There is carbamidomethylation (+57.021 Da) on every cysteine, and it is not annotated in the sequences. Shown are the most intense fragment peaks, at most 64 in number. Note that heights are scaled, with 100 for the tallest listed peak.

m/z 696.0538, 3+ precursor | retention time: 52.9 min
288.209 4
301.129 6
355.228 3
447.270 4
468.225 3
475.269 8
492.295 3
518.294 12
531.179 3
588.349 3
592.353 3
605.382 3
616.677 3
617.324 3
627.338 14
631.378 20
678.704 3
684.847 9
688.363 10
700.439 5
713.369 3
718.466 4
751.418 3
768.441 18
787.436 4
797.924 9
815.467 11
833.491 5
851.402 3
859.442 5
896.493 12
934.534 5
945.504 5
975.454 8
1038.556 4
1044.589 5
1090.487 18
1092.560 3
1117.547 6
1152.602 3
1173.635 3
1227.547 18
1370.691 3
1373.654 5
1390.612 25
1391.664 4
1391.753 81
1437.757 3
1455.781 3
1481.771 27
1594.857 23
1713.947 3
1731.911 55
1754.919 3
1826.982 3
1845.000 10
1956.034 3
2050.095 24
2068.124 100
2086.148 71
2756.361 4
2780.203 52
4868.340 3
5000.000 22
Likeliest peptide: QLIHLIDTQQQHLTELR - almost certain, 99%
Modified residues: none; Molecular formula: C91H152N28O28; Bonds covered: 11 of 16; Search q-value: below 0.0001; Measured neutral mass: 2085.140 Da; Residues the ladder does not order: Q1-L2, T14-R17
Matched peaks:
518.29  y4
631.38  y5
768.44  y6
896.49  y7
1152.60  y9
627.34  y10++
684.85  y11++
1481.77  y12
1594.86  y13
797.92  y13++
1731.91  y14
1845.00  y15
355.23  b3
492.30  b4
605.38  b5
718.47  b6
833.49  b7
934.53  b8
1455.78  b12
751.42  y6-NH3
1826.98  y15-H2O
475.27  b4-NH3
588.35  b5-NH3
700.44  b6-H2O
815.47  b7-H2O
1044.59  b9-H2O
1173.64  b10-NH3
1437.76  b12-H2O
2086.15  precursor

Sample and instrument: Species: Adineta vaga. The sample: material: whole animal soluble protein extract. Proteins were digested with trypsin. Spectra from timsTOF Pro.